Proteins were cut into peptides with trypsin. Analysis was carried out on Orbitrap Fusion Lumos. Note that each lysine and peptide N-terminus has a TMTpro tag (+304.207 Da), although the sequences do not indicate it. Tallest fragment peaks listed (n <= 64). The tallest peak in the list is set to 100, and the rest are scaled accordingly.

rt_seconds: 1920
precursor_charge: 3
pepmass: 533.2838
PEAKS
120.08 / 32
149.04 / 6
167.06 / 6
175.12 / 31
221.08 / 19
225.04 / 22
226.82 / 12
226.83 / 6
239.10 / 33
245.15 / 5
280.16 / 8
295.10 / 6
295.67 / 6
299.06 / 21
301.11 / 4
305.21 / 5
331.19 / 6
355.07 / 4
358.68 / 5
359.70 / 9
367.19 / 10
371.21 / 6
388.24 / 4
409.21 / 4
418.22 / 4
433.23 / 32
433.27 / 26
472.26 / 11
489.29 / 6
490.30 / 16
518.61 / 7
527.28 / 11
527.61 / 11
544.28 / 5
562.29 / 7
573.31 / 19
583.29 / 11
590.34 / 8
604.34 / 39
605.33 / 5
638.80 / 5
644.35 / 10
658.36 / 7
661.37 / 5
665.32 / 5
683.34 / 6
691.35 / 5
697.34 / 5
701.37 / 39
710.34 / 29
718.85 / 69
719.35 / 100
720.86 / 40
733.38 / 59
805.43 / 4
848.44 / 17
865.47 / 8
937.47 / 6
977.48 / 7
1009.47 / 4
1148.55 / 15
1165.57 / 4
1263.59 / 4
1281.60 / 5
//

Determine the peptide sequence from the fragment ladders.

The neutral mass is 1596.830 Da for the 3+ precursor at m/z 533.2838.

y-ion ladder, read starting at the C-terminus, from H2O plus a proton (19.018):
y1 175.12: +156.10 = R
y3 388.24: +213.12 = a gap consistent with G + R, or N + V
y4 489.29: +101.05 = T
y5 590.34: +101.05 = T
y6 661.37: +71.03 = A
y8 865.47: +204.10 = a gap consistent with F + G
y 1165.57: +300.10 = residues not identified by this step
From: last y ion; to: whole peptide (MH+); difference: 432.27 = Q with the terminal +304.21

In the b series, reading runs from the N-terminus and begins at a proton (1.007):
b1 433.27: +432.26 = Q with the terminal +304.21
b2 490.30: +57.03 = G
b3 604.34: +114.04 = N
b4 733.38: +129.04 = E
b6 937.47: +204.09 = a gap consistent with F + G

That gives QGNE<204.09>ATT<213.12>R; these steps do not settle the rest.

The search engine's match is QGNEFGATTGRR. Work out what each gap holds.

204.09: FG, 204.090 by calculation
213.12: GR, 213.123 by calculation
The whole peptide comes to 1596.829 Da, against 1596.830 measured.

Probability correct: 0.99
Assigned peaks:
ion	m/z
b4	733.38
b3	604.34
y7-NH3	701.37
immonium F	120.08
y8^2+	433.23
y1	175.12
b1	433.27
y5-NH3	573.31
y8-NH3	848.44
b2	490.30
y11-NH3	1148.55
y11^2+	583.29
prec-NH3^3+	527.61
y4-NH3	472.26
prec-H2O^3+	527.28
y6-NH3	644.35
y7^2+	359.70
y5	590.34
y8	865.47
y9-NH3	977.48
y4	489.29
y5^2+	295.67
y3-NH3	371.21
b6	937.47
y6^2+	331.19
tag ion	305.21
y4^2+	245.15
y6	661.37
y3	388.24
internal-GNE	301.11
y11	1165.57